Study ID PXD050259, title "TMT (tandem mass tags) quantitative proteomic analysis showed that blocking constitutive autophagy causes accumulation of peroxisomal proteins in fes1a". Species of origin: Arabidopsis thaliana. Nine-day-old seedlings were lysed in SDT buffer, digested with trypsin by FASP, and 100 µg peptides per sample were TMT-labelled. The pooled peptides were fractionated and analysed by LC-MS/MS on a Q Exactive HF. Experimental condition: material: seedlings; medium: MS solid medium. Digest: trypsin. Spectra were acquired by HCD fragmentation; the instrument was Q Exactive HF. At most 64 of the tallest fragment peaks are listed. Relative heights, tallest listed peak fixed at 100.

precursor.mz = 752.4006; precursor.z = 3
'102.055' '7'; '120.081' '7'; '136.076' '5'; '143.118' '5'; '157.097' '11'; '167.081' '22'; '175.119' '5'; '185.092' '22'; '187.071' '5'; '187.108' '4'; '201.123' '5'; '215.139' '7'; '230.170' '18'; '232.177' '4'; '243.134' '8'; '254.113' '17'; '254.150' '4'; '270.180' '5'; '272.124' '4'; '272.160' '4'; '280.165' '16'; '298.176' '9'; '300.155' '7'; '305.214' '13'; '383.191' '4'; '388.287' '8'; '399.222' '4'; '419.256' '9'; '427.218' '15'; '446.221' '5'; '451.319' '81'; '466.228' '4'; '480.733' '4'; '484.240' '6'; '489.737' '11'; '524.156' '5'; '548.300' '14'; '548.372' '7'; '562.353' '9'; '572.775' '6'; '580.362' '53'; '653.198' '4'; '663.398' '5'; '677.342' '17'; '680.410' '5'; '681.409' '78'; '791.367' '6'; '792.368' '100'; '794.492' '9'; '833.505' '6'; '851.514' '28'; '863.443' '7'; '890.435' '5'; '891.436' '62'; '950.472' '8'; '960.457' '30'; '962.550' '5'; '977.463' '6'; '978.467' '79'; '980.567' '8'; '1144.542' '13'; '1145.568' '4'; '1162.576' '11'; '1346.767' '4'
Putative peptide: (+304.21)-NEEDVSPSLEGLTEK(+304.21) (very high, 99%)
PTMs: a TMTpro tag on the N-terminus and a TMTpro tag on K15 | Precursor error: -1.2 ppm | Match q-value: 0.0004 | Protein match: Probable steroid-binding protein 3 (MP3, Q9SK39) | Residues: 62-76 | Observed mass: 2254.180 Da
Fragment annotation: 102.055 (E immonium), 157.097 (internal SP-CO), 167.081 (internal SP-H2O), 185.092 (internal SP), 187.071 (internal EG), 187.108 (internal VS), 201.123 (internal SL), 215.139 (internal LT), 243.134 (internal LE), 254.113 (internal SPS-H2O), 254.150 (internal GLT-H2O), 272.124 (internal SPS), 272.160 (internal GLT), 280.165 (internal PSL-H2O), 298.176 (internal PSL), 300.155 (internal LEG), 305.214 (cleaved tag), 419.256 (b1+), 427.218 (internal PSLE), 451.319 (y1+), 484.240 (internal PSLEG), 548.300 (b2+), 562.353 (y2-H2O+), 580.362 (y2+), 663.398 (y3-H2O+), 677.342 (b3+), 681.409 (y3+), 792.368 (b4+), 794.492 (y4+), 833.505 (y5-H2O+), 851.514 (y5+), 863.443 (a5+), 891.436 (b5+), 950.472 (a6+), 960.457 (b6-H2O+), 962.550 (y6-H2O+), 978.467 (b6+), 1144.542 (b8-H2O+)